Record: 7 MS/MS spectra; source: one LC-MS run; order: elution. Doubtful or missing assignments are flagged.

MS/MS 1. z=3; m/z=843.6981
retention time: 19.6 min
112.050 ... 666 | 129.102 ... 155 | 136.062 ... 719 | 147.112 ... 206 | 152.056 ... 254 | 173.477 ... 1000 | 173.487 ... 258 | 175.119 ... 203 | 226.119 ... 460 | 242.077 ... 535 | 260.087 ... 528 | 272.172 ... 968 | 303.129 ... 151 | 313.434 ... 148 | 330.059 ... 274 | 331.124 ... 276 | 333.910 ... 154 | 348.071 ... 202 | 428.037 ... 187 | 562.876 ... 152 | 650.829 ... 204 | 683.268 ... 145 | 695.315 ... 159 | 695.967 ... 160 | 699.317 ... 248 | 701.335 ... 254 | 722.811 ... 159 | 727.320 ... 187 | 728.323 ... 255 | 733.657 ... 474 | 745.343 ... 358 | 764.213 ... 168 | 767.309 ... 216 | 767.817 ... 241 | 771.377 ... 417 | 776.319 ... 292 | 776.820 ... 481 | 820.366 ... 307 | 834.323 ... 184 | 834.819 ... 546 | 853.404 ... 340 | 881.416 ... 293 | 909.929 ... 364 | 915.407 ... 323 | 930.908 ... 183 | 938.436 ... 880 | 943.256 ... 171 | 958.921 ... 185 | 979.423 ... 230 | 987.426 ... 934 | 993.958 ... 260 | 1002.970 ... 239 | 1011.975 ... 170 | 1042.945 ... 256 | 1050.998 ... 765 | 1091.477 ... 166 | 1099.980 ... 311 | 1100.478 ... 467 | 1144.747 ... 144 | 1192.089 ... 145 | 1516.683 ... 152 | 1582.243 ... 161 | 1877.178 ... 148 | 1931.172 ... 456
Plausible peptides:
1. GSDAPQGGGYGGGAPSTSTNTNRS[+79.9663]PR	65%
2. GSDAPQGGGYGGGAPSTS[+79.9663]TNTNRSPR	5%
3. GSDAPQGGGYGGGAPS[+79.9663]TSTNTNRSPR	5%
Too few site-determining ions to place the modification firmly.
Fragment ions (top candidate):
175.119 y(1)
272.172 y(2)
699.317 y(12)++
820.366 y(16)++
958.921 y(19)++
987.426 y(20)++
1099.980 y(22)++
260.087 b(3)
331.124 b(4)
771.377 y(16)-H3PO4++
881.416 y(18)-H3PO4++
909.929 y(19)-H3PO4++
938.436 y(20)-H3PO4++
1042.945 y(21)-NH3++
1050.998 y(22)-H3PO4++
1091.477 y(22)-NH3++
242.077 b(3)-H2O
303.129 a(4)
226.119 GAP internal
1100.478 y(22)++ iso1

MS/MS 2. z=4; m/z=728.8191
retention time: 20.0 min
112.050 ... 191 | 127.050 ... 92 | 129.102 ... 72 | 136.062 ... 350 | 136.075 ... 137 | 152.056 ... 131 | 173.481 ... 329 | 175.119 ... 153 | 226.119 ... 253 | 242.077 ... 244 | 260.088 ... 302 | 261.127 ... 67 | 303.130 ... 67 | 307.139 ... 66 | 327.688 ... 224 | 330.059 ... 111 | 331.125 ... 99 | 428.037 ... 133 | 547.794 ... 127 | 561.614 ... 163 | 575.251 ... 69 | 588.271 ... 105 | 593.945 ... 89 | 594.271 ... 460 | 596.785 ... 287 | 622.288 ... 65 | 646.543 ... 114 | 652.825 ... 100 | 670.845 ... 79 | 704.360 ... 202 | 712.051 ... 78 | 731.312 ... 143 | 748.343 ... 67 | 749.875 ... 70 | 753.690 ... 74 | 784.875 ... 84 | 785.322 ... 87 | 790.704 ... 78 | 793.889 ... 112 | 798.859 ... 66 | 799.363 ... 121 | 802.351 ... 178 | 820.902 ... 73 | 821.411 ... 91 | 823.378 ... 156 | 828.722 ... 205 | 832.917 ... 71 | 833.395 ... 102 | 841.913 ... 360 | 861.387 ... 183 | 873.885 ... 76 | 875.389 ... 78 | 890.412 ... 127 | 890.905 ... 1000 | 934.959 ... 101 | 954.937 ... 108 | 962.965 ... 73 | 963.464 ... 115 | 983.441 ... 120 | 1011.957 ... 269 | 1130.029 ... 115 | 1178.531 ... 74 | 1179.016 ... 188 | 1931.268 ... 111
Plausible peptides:
1. GSDAPQGGGYGGGAPSTSTN[+0.9840]T[+79.9663]NRSPRPER	90%
PTMs: deamidation on N20 and phosphorylation on T21
Fragment ions:
175.119 y(1)
327.688 y(5)++
596.785 y(9)++
748.343 y(12)++
798.859 y(13)++
890.905 y(15)++
594.271 y(15)+++
954.937 y(17)++
983.441 y(18)++
1011.957 y(19)++
1179.016 y(23)++
861.387 y(25)+++
260.088 b(3)
331.125 b(4)
547.794 y(9)-H3PO4++
588.271 y(9)-NH3++
749.875 y(13)-H3PO4++
841.913 y(15)-H3PO4++
962.965 y(19)-H3PO4++
1130.029 y(23)-H3PO4++
127.050 b(2)-H2O
242.077 b(3)-H2O
303.130 a(4)
226.119 PQ internal
136.075 imm. Y
799.363 y(13)++ iso1
963.464 y(19)-H3PO4++ iso1

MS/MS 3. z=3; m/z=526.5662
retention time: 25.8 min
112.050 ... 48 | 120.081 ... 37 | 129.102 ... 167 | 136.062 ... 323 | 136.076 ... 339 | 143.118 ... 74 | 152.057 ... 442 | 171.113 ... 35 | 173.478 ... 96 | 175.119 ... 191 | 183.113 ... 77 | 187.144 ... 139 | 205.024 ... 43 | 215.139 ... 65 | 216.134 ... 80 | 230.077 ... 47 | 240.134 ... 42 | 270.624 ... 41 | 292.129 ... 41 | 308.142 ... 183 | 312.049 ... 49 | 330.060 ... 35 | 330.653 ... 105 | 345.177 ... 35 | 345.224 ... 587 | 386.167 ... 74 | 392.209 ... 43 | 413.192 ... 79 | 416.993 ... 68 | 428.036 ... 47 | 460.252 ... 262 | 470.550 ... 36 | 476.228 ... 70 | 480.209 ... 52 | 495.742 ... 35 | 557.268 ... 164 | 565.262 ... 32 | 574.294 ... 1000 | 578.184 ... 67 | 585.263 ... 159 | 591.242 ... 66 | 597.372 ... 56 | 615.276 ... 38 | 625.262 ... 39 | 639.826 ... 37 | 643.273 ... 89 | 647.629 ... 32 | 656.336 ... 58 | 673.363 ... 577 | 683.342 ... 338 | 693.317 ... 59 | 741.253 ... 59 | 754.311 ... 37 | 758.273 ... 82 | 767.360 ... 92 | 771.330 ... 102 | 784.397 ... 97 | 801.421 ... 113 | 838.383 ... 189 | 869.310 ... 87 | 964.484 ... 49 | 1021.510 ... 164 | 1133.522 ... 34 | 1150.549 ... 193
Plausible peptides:
1. MS[+79.9663]KEGYQVNDGIR selected as M+1	99%
PTMs: phosphorylation on S2
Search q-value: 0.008
Fragment ions:
175.119 y(1)
345.224 y(3)
460.252 y(4)
574.294 y(5)
673.363 y(6)
801.421 y(7)
964.484 y(8)
1021.510 y(9)
1150.549 y(10)
639.826 y(11)++
557.268 y(5)-NH3
656.336 y(6)-NH3
784.397 y(7)-NH3
392.209 y(7)-H2O++
1133.522 y(10)-NH3
143.118 GI-CO internal
171.113 GI internal
230.077 ND internal
292.129 YQ internal
386.167 VNDG internal
136.076 imm. Y

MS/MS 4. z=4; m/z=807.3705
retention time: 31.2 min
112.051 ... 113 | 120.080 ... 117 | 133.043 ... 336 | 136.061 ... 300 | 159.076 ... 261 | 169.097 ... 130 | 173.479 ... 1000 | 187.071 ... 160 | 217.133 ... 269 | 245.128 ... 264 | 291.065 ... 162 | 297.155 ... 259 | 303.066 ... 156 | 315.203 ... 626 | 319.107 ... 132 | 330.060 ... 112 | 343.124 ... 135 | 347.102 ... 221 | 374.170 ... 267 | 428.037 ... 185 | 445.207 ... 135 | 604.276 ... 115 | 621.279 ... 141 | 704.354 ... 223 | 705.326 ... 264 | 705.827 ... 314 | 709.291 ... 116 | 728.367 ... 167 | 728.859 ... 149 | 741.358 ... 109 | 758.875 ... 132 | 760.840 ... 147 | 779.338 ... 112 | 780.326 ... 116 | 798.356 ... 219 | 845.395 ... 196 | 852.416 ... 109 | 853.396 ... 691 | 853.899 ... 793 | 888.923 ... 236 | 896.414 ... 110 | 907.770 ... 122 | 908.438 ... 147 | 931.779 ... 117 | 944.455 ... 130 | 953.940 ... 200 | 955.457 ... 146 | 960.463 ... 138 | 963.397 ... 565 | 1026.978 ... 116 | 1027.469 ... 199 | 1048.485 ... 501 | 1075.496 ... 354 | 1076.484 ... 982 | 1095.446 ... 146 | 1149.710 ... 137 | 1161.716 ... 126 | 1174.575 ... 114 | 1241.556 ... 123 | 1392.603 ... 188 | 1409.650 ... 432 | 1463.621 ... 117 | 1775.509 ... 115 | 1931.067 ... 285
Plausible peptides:
1. DAC[+57.0215]SATSRNIPFEAPAQPAHC[+57.0215]VNC[+57.0215]QQPAK selected as M+1	90%
PTMs: carbamidomethylation on C3, carbamidomethylation on C21 and carbamidomethylation on C24
Fragment ions:
315.203 y(3)
845.395 y(7)
944.455 y(8)
1241.556 y(10)
621.279 y(10)++
1409.650 y(12)
705.326 y(12)++
853.396 y(15)++
888.923 y(16)++
1026.978 y(18)++
1075.496 y(19)++
907.770 y(24)+++
960.463 y(26)+++
187.071 b(2)
347.102 b(3)
963.397 b(9)
1076.484 b(10)
760.840 b(14)++
1392.603 y(12)-NH3
159.076 a(2)
319.107 a(3)
1048.485 a(10)
169.097 AP internal
217.133 PF-CO internal
245.128 PF internal
297.155 PAQ internal
374.170 PFE internal
445.207 PFEA internal
120.080 imm. F
133.043 imm. C(cam)
705.827 y(12)++ iso1
853.899 y(15)++ iso1

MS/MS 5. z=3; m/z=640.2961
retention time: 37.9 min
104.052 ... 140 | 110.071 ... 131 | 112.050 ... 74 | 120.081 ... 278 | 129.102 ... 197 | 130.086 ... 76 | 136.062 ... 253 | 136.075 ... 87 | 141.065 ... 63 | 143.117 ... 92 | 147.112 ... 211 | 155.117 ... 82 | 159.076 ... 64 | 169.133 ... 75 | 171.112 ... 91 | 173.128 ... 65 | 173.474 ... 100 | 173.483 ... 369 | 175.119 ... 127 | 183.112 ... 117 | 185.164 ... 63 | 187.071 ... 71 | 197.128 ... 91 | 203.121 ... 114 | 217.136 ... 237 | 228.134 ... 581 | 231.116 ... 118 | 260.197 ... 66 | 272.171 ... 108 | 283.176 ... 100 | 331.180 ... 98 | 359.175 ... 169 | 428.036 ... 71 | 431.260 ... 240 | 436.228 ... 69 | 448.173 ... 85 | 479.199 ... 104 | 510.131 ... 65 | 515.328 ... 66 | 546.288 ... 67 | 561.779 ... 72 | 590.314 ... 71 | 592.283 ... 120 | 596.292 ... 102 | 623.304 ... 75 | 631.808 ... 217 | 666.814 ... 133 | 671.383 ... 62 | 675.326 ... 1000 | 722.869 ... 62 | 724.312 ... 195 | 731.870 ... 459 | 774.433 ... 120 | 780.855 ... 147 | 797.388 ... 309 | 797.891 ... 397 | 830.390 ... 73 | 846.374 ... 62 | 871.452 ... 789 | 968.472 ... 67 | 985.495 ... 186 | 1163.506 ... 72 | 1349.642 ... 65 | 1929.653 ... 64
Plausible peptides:
1. AGVMISAS[+79.9663]HNPVEDNGIK	98%
PTMs: phosphorylation on S8
Peptide ends: one end was not made by the enzyme
Fragment ions:
147.112 y(1)
260.197 y(2)
431.260 y(4)
546.288 y(5)
675.326 y(6)
871.452 y(8)
436.228 y(8)++
985.495 y(9)
561.779 y(10)++
724.312 y(13)++
780.855 y(14)++
846.374 y(15)++
228.134 b(3)
359.175 b(4)
129.102 y(1)-H2O
130.086 y(1)-NH3
968.472 y(9)-NH3
596.292 y(11)-H3PO4++
631.808 y(12)-H3PO4++
1349.642 y(13)-H3PO4
731.870 y(14)-H3PO4++
797.388 y(15)-H3PO4++
331.180 a(4)
141.065 SA-H2O internal
143.117 GI-CO internal
159.076 SA internal
169.133 PV-CO internal
171.112 GI internal
197.128 PV internal
203.121 VM-CO internal
231.116 VM internal
104.052 imm. M
110.071 imm. H
797.891 y(15)-H3PO4++ iso1

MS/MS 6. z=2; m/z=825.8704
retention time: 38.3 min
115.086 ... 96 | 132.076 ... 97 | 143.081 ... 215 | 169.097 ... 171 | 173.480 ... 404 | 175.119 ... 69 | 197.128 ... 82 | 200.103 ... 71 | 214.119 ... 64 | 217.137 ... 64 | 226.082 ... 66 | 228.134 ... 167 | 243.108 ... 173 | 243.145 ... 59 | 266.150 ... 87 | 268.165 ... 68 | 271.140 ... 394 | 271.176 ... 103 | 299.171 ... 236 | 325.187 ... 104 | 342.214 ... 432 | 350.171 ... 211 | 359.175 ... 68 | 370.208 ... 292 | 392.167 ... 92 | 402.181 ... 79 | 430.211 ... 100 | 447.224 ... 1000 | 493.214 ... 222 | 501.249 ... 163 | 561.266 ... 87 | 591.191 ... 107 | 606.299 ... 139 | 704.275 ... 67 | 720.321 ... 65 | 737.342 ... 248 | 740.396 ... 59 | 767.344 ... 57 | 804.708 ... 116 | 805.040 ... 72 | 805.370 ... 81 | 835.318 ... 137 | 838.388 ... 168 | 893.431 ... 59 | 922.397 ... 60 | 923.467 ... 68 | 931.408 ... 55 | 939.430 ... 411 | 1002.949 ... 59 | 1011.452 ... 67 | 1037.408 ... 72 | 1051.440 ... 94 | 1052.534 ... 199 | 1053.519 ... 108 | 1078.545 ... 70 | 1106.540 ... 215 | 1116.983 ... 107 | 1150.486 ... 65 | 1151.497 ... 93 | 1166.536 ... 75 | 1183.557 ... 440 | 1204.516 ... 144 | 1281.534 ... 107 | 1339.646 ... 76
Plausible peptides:
1. AAAGVMITAS[+79.9663]HNPPAY	98%
PTMs: phosphorylation on S10
Peptide ends: one end was not made by the enzyme
Fragment ions:
350.171 y(3)
447.224 y(4)
561.266 y(5)
1037.408 y(9)
1150.486 y(10)
1281.534 y(11)
143.081 b(2)
214.119 b(3)
271.140 b(4)
370.208 b(5)
501.249 b(6)
1204.516 b(12)
767.344 y(7)-H3PO4
838.388 y(8)-H3PO4
939.430 y(9)-H3PO4
1183.557 y(11)-H3PO4
1339.646 y(13)-H3PO4
1106.540 b(12)-H3PO4
115.086 a(2)
243.145 a(4)
342.214 a(5)
169.097 PA internal
200.103 AAG internal
228.134 AGV internal
266.150 PPA internal
299.171 AAGV internal
359.175 AGVM internal

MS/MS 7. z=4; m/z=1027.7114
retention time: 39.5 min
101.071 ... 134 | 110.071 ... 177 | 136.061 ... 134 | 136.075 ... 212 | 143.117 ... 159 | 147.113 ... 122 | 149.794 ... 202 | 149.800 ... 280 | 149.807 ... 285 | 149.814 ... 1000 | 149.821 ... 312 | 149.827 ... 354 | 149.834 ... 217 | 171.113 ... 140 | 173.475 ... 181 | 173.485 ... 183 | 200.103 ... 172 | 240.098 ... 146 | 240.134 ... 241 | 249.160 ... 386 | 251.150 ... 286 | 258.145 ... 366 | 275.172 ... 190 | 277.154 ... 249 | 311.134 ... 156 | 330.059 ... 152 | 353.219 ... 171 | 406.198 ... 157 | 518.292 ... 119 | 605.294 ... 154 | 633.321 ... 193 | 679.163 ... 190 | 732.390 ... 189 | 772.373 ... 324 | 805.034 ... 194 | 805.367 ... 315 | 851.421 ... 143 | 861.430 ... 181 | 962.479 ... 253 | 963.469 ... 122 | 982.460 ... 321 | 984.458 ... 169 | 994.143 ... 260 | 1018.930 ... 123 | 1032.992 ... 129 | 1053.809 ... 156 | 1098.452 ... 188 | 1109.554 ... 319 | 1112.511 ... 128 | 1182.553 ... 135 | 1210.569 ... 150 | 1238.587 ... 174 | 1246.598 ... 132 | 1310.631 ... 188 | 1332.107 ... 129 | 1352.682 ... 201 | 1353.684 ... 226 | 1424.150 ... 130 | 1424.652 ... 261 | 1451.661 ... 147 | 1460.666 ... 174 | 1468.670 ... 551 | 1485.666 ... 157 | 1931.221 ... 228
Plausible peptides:
1. LYEQAASAQQGQAGDAGAGS[+79.9663]KADDNVVDAEFTEVDKDQK selected as M+1	80%
2. LYEQAAS[+79.9663]AQQGQAGDAGAGSKADDNVVDAEFTEVDKDQK selected as M+1	5%
Too few site-determining ions to place the modification firmly.
Fragment ions (top candidate):
147.113 y(1)
275.172 y(2)
518.292 y(4)
633.321 y(5)
732.390 y(6)
861.430 y(7)
962.479 y(8)
1109.554 y(9)
1238.587 y(10)
1424.652 y(12)
277.154 b(2)
406.198 b(3)
605.294 b(5)
258.145 y(2)-NH3
1210.569 y(23)-H3PO4++
1332.107 y(26)-H3PO4++
249.160 a(2)
200.103 AGA internal
101.071 imm. Q
136.075 imm. Y

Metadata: Sample origin: Alicyclobacillus acidoterrestris. The study asks how the juice-spoilage bacterium Alicyclobacillus acidoterrestris responds to acid stress at the level of protein phosphorylation. Log-phase cells were moved into medium at pH 2.0, 2.5, 3.0 or 4.0 (control) for 20 or 60 minutes and analysed by quantitative phosphoproteomics. Cells ground in liquid nitrogen, lysed in urea buffer, TCA precipitated, trypsin digested, reduced and alkylated; phosphopeptides enriched; LC-MS/MS on Q Exactive HF. Experimental condition: material: cells; medium: AAM medium. Protein digestion was performed with trypsin. The measurements used Q Exactive HF as the mass spectrometer and HCD for fragmentation.